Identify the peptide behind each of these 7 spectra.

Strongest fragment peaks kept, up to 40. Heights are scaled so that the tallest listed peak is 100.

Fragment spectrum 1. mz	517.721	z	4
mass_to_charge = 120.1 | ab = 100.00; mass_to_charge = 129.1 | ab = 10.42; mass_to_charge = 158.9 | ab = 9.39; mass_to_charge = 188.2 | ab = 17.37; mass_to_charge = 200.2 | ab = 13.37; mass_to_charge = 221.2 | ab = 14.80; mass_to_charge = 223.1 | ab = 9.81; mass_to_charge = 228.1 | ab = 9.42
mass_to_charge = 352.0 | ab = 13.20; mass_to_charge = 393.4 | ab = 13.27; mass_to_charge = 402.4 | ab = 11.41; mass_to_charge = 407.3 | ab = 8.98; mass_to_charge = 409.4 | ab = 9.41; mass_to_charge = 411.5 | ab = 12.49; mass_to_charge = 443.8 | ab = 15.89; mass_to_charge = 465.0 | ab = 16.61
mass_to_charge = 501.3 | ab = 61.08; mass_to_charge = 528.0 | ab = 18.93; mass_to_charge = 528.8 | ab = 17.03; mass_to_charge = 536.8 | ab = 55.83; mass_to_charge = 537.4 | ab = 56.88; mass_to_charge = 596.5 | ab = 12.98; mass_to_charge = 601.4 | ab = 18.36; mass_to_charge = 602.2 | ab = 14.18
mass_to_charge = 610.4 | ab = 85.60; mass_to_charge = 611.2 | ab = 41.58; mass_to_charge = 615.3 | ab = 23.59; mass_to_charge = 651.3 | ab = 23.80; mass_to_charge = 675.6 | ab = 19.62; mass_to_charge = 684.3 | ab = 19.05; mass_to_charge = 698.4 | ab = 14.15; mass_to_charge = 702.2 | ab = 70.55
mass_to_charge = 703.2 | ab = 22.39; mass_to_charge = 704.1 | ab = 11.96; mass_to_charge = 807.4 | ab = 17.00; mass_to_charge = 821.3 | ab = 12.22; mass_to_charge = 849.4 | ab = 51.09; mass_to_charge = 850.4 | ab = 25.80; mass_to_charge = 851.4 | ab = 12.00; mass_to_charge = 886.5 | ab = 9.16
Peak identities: 120.1 (immonium F), 129.1 (y1-H2O), 352.0 (b5 2+), 393.4 (y6 2+), 443.8 (y7 2+), 536.8 (y9 2+), 610.4 (y10 2+), 615.3 (b4), 684.3 (b5-H2O or y11 2+), 698.4 (y5), 702.2 (b5), 703.2 (b5 isotope), 849.4 (b6), 850.4 (b6 isotope), 886.5 (y7)
ID: C[+125.0477]RDDSFFGETSHNYHK - 90%

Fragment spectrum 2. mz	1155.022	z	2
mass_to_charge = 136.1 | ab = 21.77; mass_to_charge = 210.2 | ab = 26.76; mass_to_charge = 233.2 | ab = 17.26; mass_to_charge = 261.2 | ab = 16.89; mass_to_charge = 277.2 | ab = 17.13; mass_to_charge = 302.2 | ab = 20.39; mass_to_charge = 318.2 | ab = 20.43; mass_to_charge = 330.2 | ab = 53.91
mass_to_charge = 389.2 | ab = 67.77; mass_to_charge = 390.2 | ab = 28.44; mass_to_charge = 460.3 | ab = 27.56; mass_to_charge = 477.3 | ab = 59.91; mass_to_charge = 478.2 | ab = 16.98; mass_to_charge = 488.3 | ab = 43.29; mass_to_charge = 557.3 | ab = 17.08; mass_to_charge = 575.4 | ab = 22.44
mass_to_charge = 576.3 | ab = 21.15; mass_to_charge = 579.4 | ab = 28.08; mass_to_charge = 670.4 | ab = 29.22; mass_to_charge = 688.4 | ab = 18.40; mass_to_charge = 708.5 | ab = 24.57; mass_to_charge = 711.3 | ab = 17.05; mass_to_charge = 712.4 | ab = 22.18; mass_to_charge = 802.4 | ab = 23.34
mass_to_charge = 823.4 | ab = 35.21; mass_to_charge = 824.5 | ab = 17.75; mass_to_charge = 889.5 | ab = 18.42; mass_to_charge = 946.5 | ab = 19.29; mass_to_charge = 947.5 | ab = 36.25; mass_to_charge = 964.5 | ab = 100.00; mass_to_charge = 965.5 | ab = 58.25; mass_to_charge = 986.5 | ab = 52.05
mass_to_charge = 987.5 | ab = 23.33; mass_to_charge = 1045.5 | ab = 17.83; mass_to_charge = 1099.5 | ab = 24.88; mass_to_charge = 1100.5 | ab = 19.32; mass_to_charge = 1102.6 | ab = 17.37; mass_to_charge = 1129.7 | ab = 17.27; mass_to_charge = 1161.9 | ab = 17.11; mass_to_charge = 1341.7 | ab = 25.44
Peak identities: 136.1 (immonium Y), 302.2 (a2), 330.2 (b2), 477.3 (b3), 478.2 (b3 isotope), 579.4 (y5), 708.5 (y6), 711.3 (b5), 823.4 (y7), 824.5 (y7 isotope), 986.5 (y8), 987.5 (y8 isotope), 1099.5 (y9), 1100.5 (y9 isotope), 1341.7 (y12)
ID: TC[+125.0477]FYAEQGGQIYDEGYLVK - 90%

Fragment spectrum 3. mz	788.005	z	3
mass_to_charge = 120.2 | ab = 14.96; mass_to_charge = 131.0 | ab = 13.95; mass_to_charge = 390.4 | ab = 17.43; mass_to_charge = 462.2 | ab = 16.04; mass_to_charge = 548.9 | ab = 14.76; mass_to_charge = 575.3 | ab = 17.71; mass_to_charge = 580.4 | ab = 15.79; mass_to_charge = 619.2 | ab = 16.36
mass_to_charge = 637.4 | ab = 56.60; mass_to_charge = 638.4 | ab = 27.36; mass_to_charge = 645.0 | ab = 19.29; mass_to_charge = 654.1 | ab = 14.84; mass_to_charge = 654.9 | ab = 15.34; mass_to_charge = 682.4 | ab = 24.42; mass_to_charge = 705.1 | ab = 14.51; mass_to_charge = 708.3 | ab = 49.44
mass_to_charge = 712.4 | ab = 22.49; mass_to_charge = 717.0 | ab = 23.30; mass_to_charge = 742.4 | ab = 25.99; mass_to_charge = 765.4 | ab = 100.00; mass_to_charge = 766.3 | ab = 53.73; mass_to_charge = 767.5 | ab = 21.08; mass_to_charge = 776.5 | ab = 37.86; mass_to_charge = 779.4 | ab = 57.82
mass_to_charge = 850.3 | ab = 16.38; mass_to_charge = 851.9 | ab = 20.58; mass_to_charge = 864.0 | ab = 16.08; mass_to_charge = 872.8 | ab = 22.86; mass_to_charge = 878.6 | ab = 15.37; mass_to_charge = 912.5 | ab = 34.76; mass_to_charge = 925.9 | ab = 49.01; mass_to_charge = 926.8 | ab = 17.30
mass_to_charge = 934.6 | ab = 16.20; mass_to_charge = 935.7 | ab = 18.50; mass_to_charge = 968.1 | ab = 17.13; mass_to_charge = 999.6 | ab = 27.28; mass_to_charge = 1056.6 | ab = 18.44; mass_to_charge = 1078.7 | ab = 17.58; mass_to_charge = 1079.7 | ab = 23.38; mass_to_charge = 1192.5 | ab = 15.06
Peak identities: 120.2 (immonium F), 580.4 (y6), 637.4 (y7), 638.4 (y7 isotope), 645.0 (b15-H2O 2+), 654.1 (b15 2+), 682.4 (b16 2+), 708.3 (y8), 717.0 (b17-H2O 2+), 765.4 (y9), 766.3 (y9 isotope), 850.3 (b10), 912.5 (y10), 999.6 (y11), 1056.6 (y12), 1192.5 (b13)
ID: SGGGGGRFSSC[+125.0477]GGGGGSFGAGGGFGSR - 90%

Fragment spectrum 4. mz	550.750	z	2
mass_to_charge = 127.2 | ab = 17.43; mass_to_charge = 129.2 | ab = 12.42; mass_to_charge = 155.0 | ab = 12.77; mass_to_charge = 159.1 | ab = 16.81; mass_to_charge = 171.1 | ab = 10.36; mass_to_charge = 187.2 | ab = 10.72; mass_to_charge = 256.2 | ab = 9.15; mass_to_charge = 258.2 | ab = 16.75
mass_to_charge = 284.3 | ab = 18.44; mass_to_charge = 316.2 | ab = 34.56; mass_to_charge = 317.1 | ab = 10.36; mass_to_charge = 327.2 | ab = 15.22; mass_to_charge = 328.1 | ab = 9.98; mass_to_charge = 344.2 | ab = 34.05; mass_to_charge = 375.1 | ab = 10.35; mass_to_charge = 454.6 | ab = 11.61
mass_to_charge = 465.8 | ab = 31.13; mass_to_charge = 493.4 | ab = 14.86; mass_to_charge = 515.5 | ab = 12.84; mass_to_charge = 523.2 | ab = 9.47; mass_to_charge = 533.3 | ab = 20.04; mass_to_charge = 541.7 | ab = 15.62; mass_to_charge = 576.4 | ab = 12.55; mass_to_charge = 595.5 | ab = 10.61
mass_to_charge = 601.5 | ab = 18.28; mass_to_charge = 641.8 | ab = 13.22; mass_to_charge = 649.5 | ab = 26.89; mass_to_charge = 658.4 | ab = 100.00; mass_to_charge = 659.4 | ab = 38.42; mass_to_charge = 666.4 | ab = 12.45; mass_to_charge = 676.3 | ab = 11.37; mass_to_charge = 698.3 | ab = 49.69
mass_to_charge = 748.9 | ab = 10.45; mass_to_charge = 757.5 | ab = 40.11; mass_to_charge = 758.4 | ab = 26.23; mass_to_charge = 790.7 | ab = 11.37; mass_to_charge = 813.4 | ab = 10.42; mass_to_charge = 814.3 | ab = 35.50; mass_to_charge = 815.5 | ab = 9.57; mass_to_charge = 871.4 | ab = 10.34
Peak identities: 129.2 (y1-H2O), 258.2 (y2-H2O), 316.2 (a2), 344.2 (b2), 375.1 (y3), 493.4 (y8 2+), 541.7 (p-H2O 2+), 601.5 (y5), 658.4 (y6), 659.4 (y6 isotope), 757.5 (y7)
ID: DC[+125.0477]VGPEVEK - 90%

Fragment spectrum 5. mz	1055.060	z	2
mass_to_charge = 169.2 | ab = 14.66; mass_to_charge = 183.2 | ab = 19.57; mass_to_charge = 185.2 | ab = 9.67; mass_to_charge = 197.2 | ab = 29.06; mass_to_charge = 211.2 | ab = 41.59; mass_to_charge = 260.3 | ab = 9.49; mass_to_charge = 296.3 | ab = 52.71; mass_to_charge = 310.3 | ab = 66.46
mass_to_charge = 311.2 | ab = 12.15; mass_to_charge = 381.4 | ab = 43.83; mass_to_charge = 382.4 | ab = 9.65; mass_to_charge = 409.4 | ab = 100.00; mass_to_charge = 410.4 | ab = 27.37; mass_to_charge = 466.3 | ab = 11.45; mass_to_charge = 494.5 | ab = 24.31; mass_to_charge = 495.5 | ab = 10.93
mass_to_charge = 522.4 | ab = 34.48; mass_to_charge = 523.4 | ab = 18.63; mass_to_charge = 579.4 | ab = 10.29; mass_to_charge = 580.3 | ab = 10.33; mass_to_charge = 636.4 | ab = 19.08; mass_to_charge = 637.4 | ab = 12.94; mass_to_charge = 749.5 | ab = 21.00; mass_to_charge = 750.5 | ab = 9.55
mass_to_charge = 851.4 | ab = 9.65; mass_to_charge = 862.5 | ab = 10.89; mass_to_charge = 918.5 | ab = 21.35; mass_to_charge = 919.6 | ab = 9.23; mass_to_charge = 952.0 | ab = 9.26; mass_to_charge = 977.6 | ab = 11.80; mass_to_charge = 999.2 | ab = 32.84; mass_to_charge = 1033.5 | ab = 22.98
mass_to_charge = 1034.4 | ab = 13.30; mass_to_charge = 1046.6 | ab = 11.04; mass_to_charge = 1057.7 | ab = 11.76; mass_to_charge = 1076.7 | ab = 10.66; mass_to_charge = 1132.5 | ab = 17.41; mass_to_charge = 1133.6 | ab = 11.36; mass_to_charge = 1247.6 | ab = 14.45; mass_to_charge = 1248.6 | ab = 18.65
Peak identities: 183.2 (a2), 211.2 (b2), 260.3 (y2), 310.3 (b3), 381.4 (a4), 409.4 (b4), 410.4 (b4 isotope), 494.5 (a5), 522.4 (b5), 579.4 (b6), 636.4 (b7), 749.5 (b8), 750.5 (b8 isotope), 862.5 (b9), 918.5 (y7), 919.6 (y7 isotope), 977.6 (b10), 1033.5 (y8), 1034.4 (y8 isotope), 1076.7 (b11), 1132.5 (y9), 1133.6 (y9 isotope), 1247.6 (y10)
ID: LPVVIGGLLDVDC[+125.0477]SEDVIK - 90%

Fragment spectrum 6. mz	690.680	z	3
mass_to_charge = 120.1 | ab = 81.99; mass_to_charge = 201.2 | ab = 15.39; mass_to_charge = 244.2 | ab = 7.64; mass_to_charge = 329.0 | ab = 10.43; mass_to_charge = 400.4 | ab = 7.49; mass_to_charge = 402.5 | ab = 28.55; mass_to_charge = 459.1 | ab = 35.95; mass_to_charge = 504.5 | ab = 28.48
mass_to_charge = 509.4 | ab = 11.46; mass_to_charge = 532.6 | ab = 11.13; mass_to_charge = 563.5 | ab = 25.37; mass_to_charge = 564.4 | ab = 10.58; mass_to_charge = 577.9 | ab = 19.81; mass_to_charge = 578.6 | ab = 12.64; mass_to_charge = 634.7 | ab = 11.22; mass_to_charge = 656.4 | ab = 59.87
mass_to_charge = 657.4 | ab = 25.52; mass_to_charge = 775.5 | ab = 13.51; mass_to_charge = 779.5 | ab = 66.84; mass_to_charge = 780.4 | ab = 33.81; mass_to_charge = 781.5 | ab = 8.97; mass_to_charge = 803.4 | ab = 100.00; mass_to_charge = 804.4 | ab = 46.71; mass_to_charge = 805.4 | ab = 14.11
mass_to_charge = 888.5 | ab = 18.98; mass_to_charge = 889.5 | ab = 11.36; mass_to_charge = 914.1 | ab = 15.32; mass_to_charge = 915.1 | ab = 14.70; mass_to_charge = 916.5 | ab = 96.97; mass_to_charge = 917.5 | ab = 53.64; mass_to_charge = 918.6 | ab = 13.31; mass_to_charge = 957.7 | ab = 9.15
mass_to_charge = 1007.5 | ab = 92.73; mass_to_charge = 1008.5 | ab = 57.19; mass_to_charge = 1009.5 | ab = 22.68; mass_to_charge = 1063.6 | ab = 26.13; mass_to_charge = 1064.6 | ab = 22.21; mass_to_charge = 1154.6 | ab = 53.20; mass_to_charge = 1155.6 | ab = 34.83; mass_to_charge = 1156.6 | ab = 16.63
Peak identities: 120.1 (immonium F), 244.2 (y2), 329.0 (b6 2+), 400.4 (y3), 402.5 (b7 2+), 459.1 (b8 2+), 504.5 (y7 2+), 509.4 (b5), 532.6 (b9 2+), 563.5 (y4), 564.4 (y4 isotope), 577.9 (y8 2+), 634.7 (y9 2+), 656.4 (b6), 657.4 (b6 isotope), 775.5 (a7), 779.5 (y6), 780.4 (y6 isotope), 803.4 (b7), 804.4 (b7 isotope), 914.1 (b14 2+), 916.5 (b8), 917.5 (b8 isotope), 957.7 (y15 2+), 1007.5 (y7), 1008.5 (y7 isotope), 1063.6 (b9), 1064.6 (b9 isotope), 1154.6 (y8), 1155.6 (y8 isotope)
ID: RPPSAFFLFC[+125.0477]SEYRPK - 90%

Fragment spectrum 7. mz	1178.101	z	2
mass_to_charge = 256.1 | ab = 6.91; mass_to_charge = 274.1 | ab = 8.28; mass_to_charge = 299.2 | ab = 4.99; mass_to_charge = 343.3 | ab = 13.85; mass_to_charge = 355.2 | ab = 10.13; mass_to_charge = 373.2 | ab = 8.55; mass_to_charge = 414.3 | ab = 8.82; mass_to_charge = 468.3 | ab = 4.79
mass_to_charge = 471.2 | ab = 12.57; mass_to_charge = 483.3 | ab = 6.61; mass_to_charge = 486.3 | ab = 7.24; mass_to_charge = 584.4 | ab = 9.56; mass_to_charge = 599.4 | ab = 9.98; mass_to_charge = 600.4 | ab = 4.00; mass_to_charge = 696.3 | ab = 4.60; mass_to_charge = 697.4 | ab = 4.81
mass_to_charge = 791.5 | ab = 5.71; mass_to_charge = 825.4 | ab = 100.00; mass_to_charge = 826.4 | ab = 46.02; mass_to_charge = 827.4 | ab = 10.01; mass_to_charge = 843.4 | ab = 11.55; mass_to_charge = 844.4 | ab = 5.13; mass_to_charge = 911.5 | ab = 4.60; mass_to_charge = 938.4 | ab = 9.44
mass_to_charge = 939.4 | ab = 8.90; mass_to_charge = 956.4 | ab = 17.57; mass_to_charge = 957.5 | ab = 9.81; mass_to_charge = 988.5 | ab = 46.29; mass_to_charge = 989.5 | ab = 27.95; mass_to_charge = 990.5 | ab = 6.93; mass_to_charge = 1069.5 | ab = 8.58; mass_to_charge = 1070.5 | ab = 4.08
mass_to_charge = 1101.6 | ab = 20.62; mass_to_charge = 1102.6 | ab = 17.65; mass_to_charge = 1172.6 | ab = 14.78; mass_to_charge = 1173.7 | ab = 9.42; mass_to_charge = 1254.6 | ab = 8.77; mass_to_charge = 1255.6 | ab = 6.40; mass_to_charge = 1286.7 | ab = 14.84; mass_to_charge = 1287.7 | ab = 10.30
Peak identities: 256.1 (b3-H2O), 274.1 (b3), 343.3 (y3), 355.2 (b4-H2O), 373.2 (b4), 414.3 (y4), 468.3 (b5-H2O), 486.3 (b5), 599.4 (y6), 600.4 (y6 isotope), 696.3 (b6-H2O), 697.4 (b6-NH3), 825.4 (y8), 826.4 (y8 isotope), 843.4 (b7), 844.4 (b7 isotope), 938.4 (b8-H2O), 956.4 (b8), 957.5 (b8 isotope), 988.5 (y9), 989.5 (y9 isotope), 1069.5 (b9), 1070.5 (b9 isotope), 1101.6 (y10), 1102.6 (y10 isotope), 1172.6 (y11), 1173.7 (y11 isotope), 1254.6 (b11), 1255.6 (b11 isotope), 1286.7 (y12), 1287.7 (y12 isotope)
ID: DGTVLC[+125.0477]ELINALYPEGQAPVK - 90%

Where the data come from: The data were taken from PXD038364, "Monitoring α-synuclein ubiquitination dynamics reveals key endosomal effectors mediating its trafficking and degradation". Material from Homo sapiens was analysed. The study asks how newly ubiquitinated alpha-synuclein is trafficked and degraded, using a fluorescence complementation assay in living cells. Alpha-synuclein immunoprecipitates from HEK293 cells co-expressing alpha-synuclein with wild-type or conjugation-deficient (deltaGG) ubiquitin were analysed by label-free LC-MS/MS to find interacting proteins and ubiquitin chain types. The sample was digested using trypsin. Expect fragment mass errors of up to 0.5 m/z.